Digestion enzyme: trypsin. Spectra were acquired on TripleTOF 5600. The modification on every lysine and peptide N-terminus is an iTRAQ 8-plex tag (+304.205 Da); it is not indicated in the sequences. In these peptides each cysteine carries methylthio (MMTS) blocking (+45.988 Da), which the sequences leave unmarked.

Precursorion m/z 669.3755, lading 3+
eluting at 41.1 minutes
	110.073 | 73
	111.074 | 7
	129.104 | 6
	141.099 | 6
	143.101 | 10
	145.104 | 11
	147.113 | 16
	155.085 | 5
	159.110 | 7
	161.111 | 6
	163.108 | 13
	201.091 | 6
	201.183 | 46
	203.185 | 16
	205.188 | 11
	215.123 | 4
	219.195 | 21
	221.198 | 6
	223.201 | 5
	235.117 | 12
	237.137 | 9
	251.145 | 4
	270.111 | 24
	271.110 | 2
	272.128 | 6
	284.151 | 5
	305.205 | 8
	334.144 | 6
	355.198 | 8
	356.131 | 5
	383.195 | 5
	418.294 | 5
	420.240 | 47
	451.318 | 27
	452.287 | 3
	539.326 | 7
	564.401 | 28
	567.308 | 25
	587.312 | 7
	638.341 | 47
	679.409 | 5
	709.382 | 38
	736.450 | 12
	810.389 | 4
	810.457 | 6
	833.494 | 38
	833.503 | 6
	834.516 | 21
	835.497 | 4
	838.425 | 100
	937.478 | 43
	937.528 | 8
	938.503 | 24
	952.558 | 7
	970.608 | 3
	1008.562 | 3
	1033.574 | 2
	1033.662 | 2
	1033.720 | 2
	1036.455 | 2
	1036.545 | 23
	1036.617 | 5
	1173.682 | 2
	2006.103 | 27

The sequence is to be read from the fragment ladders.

Charge 3+ and m/z 669.3755 put the neutral mass of the precursor at 2005.105 Da.

y series, read from the C-terminus, starting from water plus a proton (19.018):
y1 451.318: +432.300 = K(+304.21)
y2 564.401: +113.083 = L/I
y4 736.450: +172.049 = a mass that would fit D + G
y5 833.503: +97.053 = P
Delta (MH+ - last y): 1172.61 = an unread stretch

b ladder (N-terminus first), start = proton (1.007):
b1 420.240: +419.233 = D with the terminal +304.21
b2 567.308: +147.068 = F
b3 638.341: +71.033 = A
b4 709.382: +71.041 = A
b5 838.425: +129.043 = E

Across the two ladders, b 838.425 to the complement of y 833.503: 335.19 = an unread stretch

Reading, N- to C-terminus: DFAAE(335.19 Da)P(172.049 Da)LK (unresolved stretches are given as masses). Any L could be I.

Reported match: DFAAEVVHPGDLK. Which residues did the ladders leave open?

VVH weighs 335.196, for the gap of 335.19.
GD weighs 172.048, for the gap of 172.049.
The whole peptide comes to 2005.109 Da, against 2005.105 measured.

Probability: 99%
Fragment ions: 451.318 y1+; 564.401 y2+; 736.450 y4+; 833.503 y5+; 420.240 b1+; 567.308 b2+; 638.341 b3+; 709.382 b4+; 838.425 b5+; 587.312 b8++; 952.558 y6-H2O+; 2006.103 parent+; 235.117 internal HP; 383.195 internal PGDL; 110.073 imm H; 111.074 imm H isotope